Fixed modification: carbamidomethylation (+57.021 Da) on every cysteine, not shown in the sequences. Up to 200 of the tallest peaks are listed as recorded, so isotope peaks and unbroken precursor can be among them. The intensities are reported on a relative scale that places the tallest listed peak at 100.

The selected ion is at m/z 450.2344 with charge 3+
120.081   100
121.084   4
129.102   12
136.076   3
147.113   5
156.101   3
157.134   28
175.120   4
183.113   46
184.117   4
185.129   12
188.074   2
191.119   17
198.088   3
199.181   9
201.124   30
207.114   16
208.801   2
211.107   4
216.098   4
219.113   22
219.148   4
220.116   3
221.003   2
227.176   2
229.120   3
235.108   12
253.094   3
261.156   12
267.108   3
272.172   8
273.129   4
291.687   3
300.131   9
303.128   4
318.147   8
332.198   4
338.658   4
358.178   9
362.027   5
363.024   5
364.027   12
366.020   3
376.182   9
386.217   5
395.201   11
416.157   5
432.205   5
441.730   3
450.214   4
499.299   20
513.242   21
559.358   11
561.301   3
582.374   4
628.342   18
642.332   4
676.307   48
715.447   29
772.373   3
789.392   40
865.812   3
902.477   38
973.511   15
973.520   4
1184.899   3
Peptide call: EVFALLYHDNK, 99%
Mods: none | Chemical formula: C63H93N15O18 | Error: -0.7 ppm | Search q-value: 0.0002 | Protein match: DNA methyltransferase 1-associated protein 1 (LOC113497608, A0A7E5VXE6) | Protein positions: 47-57 | Taxon: Trichoplusia ni
Peak annotations: 120.081 -> F immonium, 121.084 -> F immonium isotope, 129.102 -> y1-H2O, 136.076 -> Y immonium, 147.113 -> y1, 157.134 -> int. AL-CO, 185.129 -> int. AL, 191.119 -> int. FA-CO, 199.181 -> int. LL-CO, 201.124 -> a2, 211.107 -> b2-H2O, 219.113 -> int. FA, 220.116 -> int. FA isotope, 227.176 -> int. LL, 229.120 -> b2, 253.094 -> int. HD, 261.156 -> y2, 332.198 -> int. FAL, 338.658 -> y5++, 358.178 -> b3-H2O, 376.182 -> b3, 395.201 -> y6++, 416.157 -> int. YHD, 513.242 -> y4, 676.307 -> y5, 772.373 -> y6-NH3, 789.392 -> y6, 902.477 -> y7, 973.511 -> b8

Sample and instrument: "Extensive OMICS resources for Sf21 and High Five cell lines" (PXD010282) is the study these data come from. Species in the dataset: Spodoptera frugiperda and Trichoplusia ni. The digestion used trypsin. Note that fragments of known charge are reported as if singly charged.